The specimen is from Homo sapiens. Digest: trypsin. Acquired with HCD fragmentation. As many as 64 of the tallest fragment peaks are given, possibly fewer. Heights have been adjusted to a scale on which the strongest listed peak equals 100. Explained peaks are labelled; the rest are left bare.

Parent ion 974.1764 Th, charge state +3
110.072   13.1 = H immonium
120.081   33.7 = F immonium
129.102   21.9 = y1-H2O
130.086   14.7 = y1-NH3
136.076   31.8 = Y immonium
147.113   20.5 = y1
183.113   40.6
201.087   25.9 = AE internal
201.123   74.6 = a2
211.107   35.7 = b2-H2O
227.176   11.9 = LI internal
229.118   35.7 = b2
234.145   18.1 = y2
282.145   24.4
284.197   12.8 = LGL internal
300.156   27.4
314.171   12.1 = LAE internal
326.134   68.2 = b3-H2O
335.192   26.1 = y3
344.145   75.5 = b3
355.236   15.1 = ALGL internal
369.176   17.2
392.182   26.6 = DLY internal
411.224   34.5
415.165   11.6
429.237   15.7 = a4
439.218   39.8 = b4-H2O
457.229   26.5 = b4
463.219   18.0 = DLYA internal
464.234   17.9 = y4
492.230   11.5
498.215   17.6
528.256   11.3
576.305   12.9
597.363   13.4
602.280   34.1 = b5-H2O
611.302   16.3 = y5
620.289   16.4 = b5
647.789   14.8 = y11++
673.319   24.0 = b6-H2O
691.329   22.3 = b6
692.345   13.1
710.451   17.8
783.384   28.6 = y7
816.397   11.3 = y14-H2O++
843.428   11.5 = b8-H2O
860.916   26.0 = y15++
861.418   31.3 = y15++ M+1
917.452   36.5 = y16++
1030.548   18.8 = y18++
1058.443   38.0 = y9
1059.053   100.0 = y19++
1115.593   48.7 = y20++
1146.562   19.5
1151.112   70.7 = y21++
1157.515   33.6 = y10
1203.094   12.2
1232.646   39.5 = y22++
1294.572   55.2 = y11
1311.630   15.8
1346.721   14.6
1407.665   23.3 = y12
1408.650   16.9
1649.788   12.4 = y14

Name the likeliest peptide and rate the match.
EVDLYALGLILAELLHVC(cam)DTAFETSK, probability 99%

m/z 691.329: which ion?
m/z 691.329 is b6: the first 6 residues (EVDLYA), charge 1+.

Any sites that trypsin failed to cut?
None were missed.